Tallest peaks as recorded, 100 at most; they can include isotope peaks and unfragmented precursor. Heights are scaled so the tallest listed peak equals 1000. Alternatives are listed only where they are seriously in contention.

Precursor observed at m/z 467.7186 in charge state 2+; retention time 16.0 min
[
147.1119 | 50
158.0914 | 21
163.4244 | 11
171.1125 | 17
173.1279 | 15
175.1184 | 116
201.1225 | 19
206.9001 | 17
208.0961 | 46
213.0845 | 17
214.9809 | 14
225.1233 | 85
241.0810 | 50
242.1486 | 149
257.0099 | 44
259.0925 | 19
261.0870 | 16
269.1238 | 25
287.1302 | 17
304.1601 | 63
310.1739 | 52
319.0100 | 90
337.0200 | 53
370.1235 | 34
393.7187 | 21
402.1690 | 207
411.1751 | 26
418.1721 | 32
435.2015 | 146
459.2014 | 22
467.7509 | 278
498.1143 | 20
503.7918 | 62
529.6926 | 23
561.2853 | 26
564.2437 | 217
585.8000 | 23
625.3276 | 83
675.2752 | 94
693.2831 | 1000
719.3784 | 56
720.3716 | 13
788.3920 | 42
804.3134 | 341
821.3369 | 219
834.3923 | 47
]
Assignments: 175.1184 = y1, 304.1601 = y2, 435.2015 = y3, 564.2437 = y4, 693.2831 = y5, 821.3369 = y6, 411.1751 = y6 2+, 242.1486 = b2, 158.0914 = y1-NH3, 287.1302 = y2-NH3, 418.1721 = y3-NH3, 675.2752 = y5-H2O, 804.3134 = y6-NH3, 402.1690 = y6-H2O 2+, 225.1233 = b2-NH3, 459.2014 = prec-NH3 2+, 241.0810 = internal EE-H2O, 259.0925 = internal EE, 261.0870 = internal EM
Top hit: LQEEMER (0.99)
Molecular formula: C37H63N11O15S; Calculated mass: 933.4226 Da; Precursor mass error: +0.1 ppm; Share of listed intensity explained: 70%; Bond coverage: 6 of 6; Order not shown by the fragments: none

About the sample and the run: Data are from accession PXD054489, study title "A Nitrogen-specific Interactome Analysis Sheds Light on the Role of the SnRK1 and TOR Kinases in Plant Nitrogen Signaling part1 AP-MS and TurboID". The sample analysed here came from Arabidopsis thaliana. Experimental condition: strain: PSB-D cell culture; material: cell suspension culture cells. Proteins were digested with trypsin. MS instrument: Q Exactive.